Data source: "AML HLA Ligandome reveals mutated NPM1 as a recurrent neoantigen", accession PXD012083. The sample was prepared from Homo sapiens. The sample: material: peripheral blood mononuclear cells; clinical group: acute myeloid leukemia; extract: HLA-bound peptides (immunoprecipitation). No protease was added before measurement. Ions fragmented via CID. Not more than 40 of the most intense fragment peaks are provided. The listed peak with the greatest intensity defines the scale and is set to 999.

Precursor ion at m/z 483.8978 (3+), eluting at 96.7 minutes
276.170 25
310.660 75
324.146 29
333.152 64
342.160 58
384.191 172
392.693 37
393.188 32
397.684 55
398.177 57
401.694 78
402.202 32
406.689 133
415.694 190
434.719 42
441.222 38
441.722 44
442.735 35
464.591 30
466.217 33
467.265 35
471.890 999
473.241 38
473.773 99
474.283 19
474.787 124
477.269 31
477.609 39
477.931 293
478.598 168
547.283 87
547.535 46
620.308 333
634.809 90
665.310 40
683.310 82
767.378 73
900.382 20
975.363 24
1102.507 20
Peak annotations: 620.308 (y4) | 415.694 (b8 2+) | 384.191 (y5 2+) | 406.689 (b8-H2O 2+) | 634.809 (b11 2+) | 683.310 (b7) | 310.660 (y4 2+) | 767.378 (y5) | 333.152 (b7-H2O 2+) | 342.160 (b7 2+) | 434.719 (y6 2+) | 473.241 (y3)
Best candidate: NVHSGSTFFKYY [0.90]
Modified residues: none
Chemical formula: C69H92N16O19
Calculated mass: 1448.6725 Da
Share of listed intensity explained: 34%
Backbone bonds with an ion: 5 of 11
Protein: Inter-alpha-trypsin inhibitor heavy chain H4 (ITIH4, Q14624)
Residues: 617-628
Organism: Homo sapiens
Observed mass: 1448.672 Da